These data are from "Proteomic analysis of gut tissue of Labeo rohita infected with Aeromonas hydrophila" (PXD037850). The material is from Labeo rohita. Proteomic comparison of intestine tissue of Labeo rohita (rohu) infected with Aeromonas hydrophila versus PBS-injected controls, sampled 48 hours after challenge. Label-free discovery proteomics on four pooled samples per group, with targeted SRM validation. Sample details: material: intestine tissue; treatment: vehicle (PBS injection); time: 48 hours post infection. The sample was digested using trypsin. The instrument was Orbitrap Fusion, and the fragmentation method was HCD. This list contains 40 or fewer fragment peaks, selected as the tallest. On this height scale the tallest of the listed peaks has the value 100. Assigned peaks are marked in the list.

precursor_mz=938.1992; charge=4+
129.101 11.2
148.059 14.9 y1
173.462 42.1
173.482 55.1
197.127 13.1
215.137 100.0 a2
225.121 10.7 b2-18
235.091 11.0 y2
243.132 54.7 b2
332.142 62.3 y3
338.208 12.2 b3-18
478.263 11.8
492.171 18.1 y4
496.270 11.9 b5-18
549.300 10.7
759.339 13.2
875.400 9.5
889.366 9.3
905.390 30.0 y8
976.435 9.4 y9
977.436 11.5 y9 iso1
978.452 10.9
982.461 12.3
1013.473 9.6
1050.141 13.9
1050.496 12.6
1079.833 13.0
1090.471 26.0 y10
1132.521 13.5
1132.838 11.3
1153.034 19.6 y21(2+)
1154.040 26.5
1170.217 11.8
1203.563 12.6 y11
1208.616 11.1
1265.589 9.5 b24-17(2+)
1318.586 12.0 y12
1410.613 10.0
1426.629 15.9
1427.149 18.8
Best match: EILGTAQSVGC(cam)TIDGRPPHDVIDDINAGKVEC(cam)PSE
Probability: 90%
Elemental formula: C156H253N45O58S2
Share of listed intensity explained: 54%
Bonds covered: 11 of 34
Measured neutral mass: 3748.768 Da
Order not fixed by the main ion series: E1-I2, L3-D14, G15-D23, G28-E31